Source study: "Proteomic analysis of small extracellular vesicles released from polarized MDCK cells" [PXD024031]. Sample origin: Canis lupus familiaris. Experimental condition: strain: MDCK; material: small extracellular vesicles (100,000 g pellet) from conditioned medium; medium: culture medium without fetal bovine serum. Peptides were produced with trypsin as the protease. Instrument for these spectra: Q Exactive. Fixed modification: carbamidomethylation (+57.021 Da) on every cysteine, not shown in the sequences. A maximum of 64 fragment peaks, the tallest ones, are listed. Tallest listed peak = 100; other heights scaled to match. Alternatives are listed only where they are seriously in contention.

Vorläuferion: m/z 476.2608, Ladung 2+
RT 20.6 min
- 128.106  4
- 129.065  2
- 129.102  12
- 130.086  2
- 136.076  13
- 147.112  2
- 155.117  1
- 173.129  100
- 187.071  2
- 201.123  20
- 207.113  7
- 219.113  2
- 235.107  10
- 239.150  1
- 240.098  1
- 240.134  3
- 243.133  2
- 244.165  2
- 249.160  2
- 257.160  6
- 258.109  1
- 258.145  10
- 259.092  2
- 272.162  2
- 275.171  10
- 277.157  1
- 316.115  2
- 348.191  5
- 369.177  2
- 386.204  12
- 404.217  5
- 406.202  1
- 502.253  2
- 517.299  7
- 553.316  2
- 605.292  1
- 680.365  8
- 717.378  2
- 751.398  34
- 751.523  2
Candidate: TVAYIEQK [99%]
Modifications: none; Theoretical neutral mass: 950.5073 Da; Precursor error: -0.3 ppm; Explained intensity: 90%; Backbone bonds with an ion: 6 of 7
Identified fragments: 147.11 y1, 275.17 y2, 404.22 y3, 517.30 y4, 680.37 y5, 751.40 y6, 201.12 b2, 272.16 b3, 129.10 y1-H2O, 130.09 y1-NH3, 257.16 y2-H2O, 258.15 y2-NH3, 386.20 y3-H2O, 173.13 a2, 244.17 a3, 207.11 internal-AY-CO, 235.11 internal-AY, 240.10 internal-EQ-H2O, 243.13 internal-IE, 249.16 internal-YI-CO, 258.11 internal-EQ, 277.16 internal-YI, 348.19 internal-AYI, 136.08 imm(Y)